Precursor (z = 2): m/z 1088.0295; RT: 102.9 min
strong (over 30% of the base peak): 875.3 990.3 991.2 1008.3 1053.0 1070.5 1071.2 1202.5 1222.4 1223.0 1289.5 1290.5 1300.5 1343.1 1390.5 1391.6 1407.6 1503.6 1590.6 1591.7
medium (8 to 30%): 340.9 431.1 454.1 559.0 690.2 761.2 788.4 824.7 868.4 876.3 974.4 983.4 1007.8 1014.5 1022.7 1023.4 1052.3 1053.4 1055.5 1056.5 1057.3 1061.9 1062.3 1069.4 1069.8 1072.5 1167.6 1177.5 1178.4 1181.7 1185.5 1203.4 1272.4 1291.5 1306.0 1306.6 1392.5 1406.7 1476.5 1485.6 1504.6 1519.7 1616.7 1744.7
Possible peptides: {"MPQDLSLTSLVDNAMQGAQR": "secure"}
Modifications: none
Formula: C89H151N27O32S2
Precursor error: -0.7 ppm
Measured neutral mass: 2174.044 Da
Order taken from the database: Q3-L5, L10-V11, G17-R20
What each peak is: 431.1 y4, 559.0 y5 +Q, 690.2 y6 +M, 761.2 y7 +A, 875.3 y8 +N, 990.3 y9 +D, 1202.5 y11 +LV, 1289.5 y12 +S, 1390.5 y13 +T, 1503.6 y14 +L, 1590.6 y15 +S, 974.4 y18(2+) +QDL, 1022.7 y19(2+) +P, 1185.5 b11, 1300.5 b12 +D, 1485.6 b14 +NA, 1616.7 b15 +M, 1744.7 b16 +Q, 454.1 b4-H2O, 868.4 b8-H2O, 1069.4 b10-NH3, 876.3 y8+i, 991.2 y9+i, 1203.4 y11+i, 1290.5 y12+i, 1391.6 y13+i, 1504.6 y14+i, 1591.7 y15+i

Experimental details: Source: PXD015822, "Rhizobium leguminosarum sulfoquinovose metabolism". Sample from Rhizobium cf. leguminosarum. Experimental condition: material: whole cell lysate; treatment: sulfoquinovose. Proteins were cut into peptides with trypsin. MS/MS on LTQ Orbitrap Elite, fragmentation by CID. Fragment masses are of low resolution, good to about 0.5 m/z.